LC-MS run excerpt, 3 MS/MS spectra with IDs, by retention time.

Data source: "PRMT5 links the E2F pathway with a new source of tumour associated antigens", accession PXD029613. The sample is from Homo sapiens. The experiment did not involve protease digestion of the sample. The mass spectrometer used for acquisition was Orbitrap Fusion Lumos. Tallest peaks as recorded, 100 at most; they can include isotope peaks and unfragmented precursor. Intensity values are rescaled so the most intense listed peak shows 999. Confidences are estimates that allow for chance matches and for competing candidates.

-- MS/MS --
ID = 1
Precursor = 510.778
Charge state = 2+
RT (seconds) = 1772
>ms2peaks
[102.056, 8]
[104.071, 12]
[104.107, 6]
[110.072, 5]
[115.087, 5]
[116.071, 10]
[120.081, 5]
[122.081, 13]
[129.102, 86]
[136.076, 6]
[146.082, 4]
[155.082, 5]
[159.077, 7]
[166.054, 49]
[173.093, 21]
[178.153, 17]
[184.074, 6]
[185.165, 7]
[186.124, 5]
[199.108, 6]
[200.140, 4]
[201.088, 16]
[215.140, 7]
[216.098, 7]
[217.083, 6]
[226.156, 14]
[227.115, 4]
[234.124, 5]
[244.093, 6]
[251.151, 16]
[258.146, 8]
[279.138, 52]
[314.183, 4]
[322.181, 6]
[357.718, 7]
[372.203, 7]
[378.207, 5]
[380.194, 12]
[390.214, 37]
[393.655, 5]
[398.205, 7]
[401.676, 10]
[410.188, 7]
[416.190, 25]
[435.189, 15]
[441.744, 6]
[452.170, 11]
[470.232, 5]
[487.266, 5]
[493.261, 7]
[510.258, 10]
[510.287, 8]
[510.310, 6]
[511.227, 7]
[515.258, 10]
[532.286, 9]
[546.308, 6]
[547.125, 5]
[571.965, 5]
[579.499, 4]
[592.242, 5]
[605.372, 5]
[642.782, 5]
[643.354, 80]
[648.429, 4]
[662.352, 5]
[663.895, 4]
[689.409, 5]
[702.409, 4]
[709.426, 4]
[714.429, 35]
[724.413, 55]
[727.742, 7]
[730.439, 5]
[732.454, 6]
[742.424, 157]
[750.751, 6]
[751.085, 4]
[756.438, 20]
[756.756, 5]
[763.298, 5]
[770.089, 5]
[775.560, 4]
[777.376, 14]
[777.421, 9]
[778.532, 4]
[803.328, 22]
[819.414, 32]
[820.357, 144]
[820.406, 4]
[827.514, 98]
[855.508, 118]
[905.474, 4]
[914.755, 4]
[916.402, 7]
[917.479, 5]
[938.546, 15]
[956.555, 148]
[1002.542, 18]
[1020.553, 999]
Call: SRGDVKVIM(ox) - confident
Modifications: oxidation on M9
Protein: 26S proteasome regulatory subunit 4 (PSMC1, P62191)
Neutral mass: 1019.541 Da
Residues the ladder does not order: S1-R2, G3-D4
Fragment assignments: 166.054: y1, 279.138: y2, 378.207: y3, 605.372: y5, 777.421: y7, 416.190: b4, 515.258: b5, 643.354: b6, 322.181: b6(2+), 742.424: b7, 855.508: b8, 102.056: y1-CH4SO, 215.140: y2-CH4SO, 227.115: b2-NH3, 724.413: b7-H2O, 487.266: a5, 714.429: a7, 827.514: a8, 1020.553: p

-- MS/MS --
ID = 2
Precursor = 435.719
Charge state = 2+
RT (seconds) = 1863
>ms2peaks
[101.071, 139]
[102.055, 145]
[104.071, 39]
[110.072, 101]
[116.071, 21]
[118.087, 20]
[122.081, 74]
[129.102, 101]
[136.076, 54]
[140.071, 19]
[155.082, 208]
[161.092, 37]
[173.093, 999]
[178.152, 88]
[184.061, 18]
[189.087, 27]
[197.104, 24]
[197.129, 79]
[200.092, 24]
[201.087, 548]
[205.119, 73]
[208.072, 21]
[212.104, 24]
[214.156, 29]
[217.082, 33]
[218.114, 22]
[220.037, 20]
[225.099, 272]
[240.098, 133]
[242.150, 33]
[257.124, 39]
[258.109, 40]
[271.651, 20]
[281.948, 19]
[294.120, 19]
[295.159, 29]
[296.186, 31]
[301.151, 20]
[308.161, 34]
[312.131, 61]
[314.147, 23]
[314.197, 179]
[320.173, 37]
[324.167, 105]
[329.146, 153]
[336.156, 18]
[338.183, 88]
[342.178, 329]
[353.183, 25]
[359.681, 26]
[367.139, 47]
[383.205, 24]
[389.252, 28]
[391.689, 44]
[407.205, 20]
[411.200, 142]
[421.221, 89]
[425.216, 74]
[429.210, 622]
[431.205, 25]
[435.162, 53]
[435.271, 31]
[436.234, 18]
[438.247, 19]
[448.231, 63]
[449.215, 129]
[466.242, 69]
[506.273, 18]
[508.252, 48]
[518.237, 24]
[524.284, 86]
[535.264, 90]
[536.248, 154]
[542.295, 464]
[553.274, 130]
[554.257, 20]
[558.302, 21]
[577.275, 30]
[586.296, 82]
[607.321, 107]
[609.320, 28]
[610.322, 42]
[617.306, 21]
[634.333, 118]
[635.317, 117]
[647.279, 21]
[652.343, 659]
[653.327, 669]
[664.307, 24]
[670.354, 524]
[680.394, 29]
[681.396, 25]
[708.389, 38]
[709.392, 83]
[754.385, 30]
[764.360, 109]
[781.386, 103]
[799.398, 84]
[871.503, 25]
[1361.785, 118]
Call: AEQLSHSV - confident
Modifications: none
Protein: Genetic suppressor element 1 (GSE1, Q14687)
Neutral mass: 869.423 Da
Residues the ladder does not order: none
Fragment assignments: 118.087: y1, 205.119: y2, 342.178: y3, 429.210: y4, 542.295: y5, 271.651: y5(2+), 670.354: y6, 799.398: y7, 201.087: b2, 329.146: b3, 324.167: y3-H2O, 411.200: y4-H2O, 524.284: y5-H2O, 652.343: y6-H2O, 653.327: y6-NH3, 781.386: y7-H2O, 391.689: y7-NH3(2+), 173.093: a2, 301.151: a3, 197.104: internal SH-CO, 214.156: internal QL-CO, 225.099: internal SH, 240.098: internal EQ-H2O, 242.150: internal QL, 258.109: internal EQ, 294.120: internal SHS-H2O, 312.131: internal SHS, 320.173: internal LSH-H2O, 338.183: internal LSH, 425.216: internal LSHS, 466.242: internal QLSH, 101.071: Imm-Q, 102.055: Imm-E, 110.072: Imm-H

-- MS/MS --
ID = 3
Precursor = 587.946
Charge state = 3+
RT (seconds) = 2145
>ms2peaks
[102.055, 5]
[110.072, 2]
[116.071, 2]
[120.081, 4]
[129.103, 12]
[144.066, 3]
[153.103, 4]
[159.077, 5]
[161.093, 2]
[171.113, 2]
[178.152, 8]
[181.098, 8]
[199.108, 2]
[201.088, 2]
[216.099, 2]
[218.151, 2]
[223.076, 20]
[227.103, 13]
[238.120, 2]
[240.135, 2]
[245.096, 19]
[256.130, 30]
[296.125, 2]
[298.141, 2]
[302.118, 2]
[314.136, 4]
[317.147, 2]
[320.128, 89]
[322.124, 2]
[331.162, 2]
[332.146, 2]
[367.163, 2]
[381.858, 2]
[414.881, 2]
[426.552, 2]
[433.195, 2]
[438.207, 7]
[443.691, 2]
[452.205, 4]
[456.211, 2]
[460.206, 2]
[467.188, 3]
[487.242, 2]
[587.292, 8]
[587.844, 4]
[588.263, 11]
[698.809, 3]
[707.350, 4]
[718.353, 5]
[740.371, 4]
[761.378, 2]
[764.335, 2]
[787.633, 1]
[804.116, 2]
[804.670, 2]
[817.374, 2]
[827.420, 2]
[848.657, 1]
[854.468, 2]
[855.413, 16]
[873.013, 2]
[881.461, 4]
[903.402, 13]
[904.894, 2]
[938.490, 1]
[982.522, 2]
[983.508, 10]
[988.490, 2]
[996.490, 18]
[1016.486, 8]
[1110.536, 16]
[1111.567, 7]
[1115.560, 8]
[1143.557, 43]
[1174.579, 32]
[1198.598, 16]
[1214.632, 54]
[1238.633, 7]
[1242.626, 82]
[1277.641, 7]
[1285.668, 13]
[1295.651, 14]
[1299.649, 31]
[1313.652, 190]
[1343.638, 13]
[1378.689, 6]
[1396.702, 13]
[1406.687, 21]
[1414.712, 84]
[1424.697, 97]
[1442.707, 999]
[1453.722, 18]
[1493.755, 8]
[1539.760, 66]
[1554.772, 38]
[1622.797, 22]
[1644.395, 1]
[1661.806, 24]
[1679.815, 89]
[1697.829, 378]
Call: (ac)-TTSQKHRDFVAEPM(ox)G - fairly confident
Modifications: acetylation on the N-terminus and oxidation on M14
Protein: Barrier-to-autointegration factor (BANF1, O75531)
Neutral mass: 1760.816 Da
Residues the ladder does not order: T2-S3, K5-R7, M14-G15
Fragment assignments: 223.076: y2, 320.128: y3, 144.066: b1, 332.146: b3, 460.206: b4, 881.461: b7, 996.490: b8, 1143.557: b9, 1242.626: b10, 1313.652: b11, 1442.707: b12, 1539.760: b13, 159.077: y2-CH4SO, 256.130: y3-CH4SO, 302.118: y3-H2O, 456.211: y5-CH4SO, 817.374: y8-CH4SO, 1110.536: y10-CH4SO, 1238.633: y11-CH4SO, 1453.722: y13-CH4SO, 1554.772: y14-CH4SO, 227.103: b2-H2O, 314.136: b3-H2O, 707.350: b6-H2O, 1295.651: b11-H2O, 1424.697: b12-H2O, 761.378: b13-H2O(2+), 1622.797: b14-CH4SO, 116.071: a1, 1115.560: a9, 1214.632: a10, 1285.668: a11, 1414.712: a12, 171.113: internal VA, 201.088: internal AE, 216.099: internal SQ, 245.096: internal PM(ox), 298.141: internal AEP, 317.147: internal TSQ, 102.055: Imm-E, 110.072: Imm-H, 120.081: Imm-F